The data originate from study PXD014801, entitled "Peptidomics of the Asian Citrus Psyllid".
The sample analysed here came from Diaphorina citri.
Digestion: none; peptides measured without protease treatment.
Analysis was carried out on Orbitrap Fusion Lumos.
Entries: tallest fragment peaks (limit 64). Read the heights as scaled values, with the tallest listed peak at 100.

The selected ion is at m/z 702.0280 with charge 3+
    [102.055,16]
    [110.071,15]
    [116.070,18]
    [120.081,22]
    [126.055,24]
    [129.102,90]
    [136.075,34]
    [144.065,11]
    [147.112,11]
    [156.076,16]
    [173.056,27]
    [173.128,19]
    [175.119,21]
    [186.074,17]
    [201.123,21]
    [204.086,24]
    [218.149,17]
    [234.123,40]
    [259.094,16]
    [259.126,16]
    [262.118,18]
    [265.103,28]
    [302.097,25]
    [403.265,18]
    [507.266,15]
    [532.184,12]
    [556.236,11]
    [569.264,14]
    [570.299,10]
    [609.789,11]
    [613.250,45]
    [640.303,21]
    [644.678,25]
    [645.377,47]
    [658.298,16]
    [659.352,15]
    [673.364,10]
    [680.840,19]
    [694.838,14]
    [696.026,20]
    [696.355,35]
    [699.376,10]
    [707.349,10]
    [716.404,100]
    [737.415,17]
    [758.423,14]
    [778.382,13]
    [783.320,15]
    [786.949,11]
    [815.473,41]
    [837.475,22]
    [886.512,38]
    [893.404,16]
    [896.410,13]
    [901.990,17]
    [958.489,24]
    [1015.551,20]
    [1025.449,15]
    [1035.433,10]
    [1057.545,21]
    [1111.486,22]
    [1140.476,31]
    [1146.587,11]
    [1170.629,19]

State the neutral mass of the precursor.
Take the m/z, subtract 1.00728, multiply what remains by 3, and you get 2103.062 Da.

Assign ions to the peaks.
y(1) = 147.112, y(2) = 218.149, y(4) = 403.265, y(6) = 645.377, y(7) = 716.404, y(8) = 815.473, y(9) = 886.512, y(10) = 1015.551, y(11) = 1146.587, y(13)^2 = 673.364, y(14)^2 = 737.415, y(15)^2 = 786.949, y(16)^2 = 837.475, y(17)^2 = 901.990, y(18)^3 = 644.678, b(2) = 173.056, b(3) = 302.097, b(5) = 532.184, b(9) = 958.489, b(11)^2 = 609.789, b(13)^2 = 694.838, y(1)-H2O = 129.102, y(2)-NH3 = 201.123, y(7)-NH3 = 699.376, b(6)-H2O = 613.250, b(15)-H2O^2 = 778.382, parent-H2O^3 = 696.026, parent-NH3^3 = 696.355, EE internal = 259.094, E immonium = 102.055

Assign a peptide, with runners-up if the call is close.
1. GDEETVKKAMEAVANQGKAK (confidence 99%)